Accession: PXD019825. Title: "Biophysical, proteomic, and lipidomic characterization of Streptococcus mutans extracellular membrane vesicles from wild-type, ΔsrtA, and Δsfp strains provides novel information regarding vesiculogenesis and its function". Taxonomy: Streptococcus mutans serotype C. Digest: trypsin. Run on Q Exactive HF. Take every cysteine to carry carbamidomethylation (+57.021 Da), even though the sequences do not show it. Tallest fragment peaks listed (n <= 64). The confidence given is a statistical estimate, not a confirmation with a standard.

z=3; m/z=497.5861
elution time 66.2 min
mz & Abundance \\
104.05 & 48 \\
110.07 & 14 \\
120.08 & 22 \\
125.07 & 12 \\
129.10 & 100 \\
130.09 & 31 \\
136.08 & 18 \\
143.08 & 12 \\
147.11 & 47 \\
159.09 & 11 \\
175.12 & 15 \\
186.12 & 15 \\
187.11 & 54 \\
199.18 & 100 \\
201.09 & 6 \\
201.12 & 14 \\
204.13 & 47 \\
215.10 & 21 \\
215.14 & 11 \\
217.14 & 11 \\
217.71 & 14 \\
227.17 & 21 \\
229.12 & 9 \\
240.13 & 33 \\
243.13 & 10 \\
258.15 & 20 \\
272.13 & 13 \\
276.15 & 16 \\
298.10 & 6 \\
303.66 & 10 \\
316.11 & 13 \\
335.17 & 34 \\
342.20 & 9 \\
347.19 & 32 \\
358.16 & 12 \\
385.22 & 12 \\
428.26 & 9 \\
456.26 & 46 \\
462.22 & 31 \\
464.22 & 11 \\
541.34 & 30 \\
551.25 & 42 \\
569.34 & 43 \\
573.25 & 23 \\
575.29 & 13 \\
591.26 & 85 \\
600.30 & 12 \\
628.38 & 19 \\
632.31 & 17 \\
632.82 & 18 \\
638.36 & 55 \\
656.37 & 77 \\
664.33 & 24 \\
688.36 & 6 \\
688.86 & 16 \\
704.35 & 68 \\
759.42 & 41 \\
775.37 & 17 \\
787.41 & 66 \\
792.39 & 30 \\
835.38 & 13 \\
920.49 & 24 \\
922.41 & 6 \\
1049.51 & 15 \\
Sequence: DRIALSMIEDAEK [90%]
Elemental formula: C62H107N17O23S
Calculated mass: 1489.7446 Da
Species: Streptococcus mutans
Peaks accounted for: immonium M 104.05; y_1-H2O 129.10; y_1-NH3 130.09; y_1 147.11; AE internal 201.09; LS internal 201.12; IE-CO internal 215.14; IE internal 243.13; y_2-H2O 258.15; b_2 272.13; y_2 276.15; EDA-H2O internal 298.10; EDA internal 316.11; y_3 347.19; IED internal 358.16; b_3 385.22; a_4 428.26; b_4 456.26; y_4 462.22; a_5 541.34; b_5 569.34; y_5-H2O 573.25; y_5 591.26; a_6 628.38; b_6-H2O 638.36; b_6 656.37; y_12++ 688.36; y_6 704.35; a_7 759.42; b_7 787.41; y_7 835.38; y_8 922.41